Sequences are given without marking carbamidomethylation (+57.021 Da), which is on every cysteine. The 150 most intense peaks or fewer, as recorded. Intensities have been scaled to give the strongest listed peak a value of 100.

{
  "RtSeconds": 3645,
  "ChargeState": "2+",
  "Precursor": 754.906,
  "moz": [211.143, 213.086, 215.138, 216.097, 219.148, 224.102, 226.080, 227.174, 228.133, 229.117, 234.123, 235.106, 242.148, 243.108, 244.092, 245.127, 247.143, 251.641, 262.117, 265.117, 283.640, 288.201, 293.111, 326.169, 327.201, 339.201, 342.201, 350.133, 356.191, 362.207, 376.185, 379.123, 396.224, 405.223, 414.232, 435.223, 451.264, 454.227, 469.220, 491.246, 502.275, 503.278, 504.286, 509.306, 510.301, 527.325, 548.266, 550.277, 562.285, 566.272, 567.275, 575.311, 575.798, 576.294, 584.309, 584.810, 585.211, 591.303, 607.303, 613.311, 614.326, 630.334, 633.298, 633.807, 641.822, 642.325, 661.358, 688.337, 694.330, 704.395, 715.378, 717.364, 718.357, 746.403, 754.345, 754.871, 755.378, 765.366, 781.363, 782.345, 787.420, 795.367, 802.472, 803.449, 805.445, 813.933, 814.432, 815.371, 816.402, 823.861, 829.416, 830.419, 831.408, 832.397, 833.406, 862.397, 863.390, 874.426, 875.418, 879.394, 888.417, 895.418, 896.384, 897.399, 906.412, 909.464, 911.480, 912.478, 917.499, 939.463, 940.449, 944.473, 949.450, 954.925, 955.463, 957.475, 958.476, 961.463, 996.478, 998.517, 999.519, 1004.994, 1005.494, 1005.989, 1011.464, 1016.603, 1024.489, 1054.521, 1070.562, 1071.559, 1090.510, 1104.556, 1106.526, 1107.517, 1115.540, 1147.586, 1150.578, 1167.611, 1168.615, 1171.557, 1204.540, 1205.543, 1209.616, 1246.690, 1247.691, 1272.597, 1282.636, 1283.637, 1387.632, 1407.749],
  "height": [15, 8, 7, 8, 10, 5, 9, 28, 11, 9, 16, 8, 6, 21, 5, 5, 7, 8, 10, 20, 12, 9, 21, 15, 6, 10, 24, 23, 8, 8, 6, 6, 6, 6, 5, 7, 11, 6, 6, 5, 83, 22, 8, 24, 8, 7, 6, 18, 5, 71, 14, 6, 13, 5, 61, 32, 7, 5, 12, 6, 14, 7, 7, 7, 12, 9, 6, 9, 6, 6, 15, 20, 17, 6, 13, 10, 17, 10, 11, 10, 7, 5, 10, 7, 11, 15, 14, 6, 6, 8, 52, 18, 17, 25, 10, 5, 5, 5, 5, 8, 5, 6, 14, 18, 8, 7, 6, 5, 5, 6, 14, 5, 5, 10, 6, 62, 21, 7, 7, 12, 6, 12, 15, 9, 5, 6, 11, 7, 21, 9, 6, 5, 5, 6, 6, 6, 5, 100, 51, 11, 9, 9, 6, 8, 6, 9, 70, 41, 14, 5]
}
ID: LIDPLQNTYYLR
Conf.: 0.99
Alternative assignments: none
Formula: C70H109N17O20; Calculated monoisotopic mass: 1507.8035 Da; Matched intensity: 37%; Bond coverage: 9 of 11; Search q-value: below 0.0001; Source protein: DUF1995 domain-containing protein (PTTT1_LOCUS47122, A0A8J9SE45); Taxon: Phaeodactylum tricornutum; Precursor neutral mass: 1507.797 Da
Assignments: 1167.611 is y9; 1282.636 is y10; 957.475 is y7; 584.309 is y9(2+); 829.416 is y6; 1168.615 is y9 13C; 1283.637 is y10 13C; 584.810 is y9(2+) 13C; 227.174 is b2; 342.201 is b3; 958.476 is y7 13C; 1070.562 is y8; 830.419 is y6 13C; 326.169 is internal IDP; 715.378 is y5; 614.326 is y4; 940.449 is y7-NH3; 575.798 is y9-NH3(2+); 641.822 is y10(2+); 451.264 is y3; 339.201 is internal PLQ; 642.325 is y10(2+) 13C; 1071.559 is y8 13C; 288.201 is y2; 356.191 is internal LQN; 939.463 is y7-H2O; 454.227 is internal DPLQ; 1150.578 is y9-NH3; 576.294 is y9-NH3(2+) 13C

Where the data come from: The material is from Phaeodactylum tricornutum. Recorded for this sample: material: cells. Protease used: trypsin. Instrument | Q Exactive Plus.